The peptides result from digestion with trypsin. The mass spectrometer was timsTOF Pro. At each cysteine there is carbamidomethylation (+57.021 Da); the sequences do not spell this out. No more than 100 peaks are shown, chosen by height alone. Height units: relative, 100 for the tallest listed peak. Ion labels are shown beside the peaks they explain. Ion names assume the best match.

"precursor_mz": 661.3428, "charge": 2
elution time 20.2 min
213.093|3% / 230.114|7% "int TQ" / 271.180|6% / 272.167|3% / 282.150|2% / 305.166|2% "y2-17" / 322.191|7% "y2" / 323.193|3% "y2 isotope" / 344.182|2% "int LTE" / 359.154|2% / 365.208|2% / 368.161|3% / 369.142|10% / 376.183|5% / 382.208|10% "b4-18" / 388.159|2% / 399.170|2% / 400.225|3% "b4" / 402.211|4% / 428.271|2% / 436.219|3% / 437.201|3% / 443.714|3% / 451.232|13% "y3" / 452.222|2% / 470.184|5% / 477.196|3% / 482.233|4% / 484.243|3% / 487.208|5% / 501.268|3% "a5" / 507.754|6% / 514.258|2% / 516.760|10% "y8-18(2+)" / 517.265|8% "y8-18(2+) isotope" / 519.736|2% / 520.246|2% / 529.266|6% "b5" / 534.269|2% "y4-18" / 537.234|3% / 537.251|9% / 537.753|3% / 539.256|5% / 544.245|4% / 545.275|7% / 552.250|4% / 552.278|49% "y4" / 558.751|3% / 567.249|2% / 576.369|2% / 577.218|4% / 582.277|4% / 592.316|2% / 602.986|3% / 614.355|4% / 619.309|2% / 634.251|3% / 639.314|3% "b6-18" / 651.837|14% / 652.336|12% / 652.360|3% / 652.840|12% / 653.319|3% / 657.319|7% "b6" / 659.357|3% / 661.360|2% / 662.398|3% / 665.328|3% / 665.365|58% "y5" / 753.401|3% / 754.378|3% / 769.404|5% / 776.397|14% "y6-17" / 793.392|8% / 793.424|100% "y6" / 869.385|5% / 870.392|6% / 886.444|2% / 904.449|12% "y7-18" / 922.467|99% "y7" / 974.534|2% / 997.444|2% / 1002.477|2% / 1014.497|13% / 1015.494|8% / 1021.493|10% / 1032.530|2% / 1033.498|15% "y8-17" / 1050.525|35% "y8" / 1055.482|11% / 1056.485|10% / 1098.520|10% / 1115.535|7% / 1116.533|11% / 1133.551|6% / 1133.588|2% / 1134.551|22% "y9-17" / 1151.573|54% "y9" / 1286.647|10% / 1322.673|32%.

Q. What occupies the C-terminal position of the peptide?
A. Arginine, i.e. R.

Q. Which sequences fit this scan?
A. GITQEQLTEFR
Est. probability: 0.99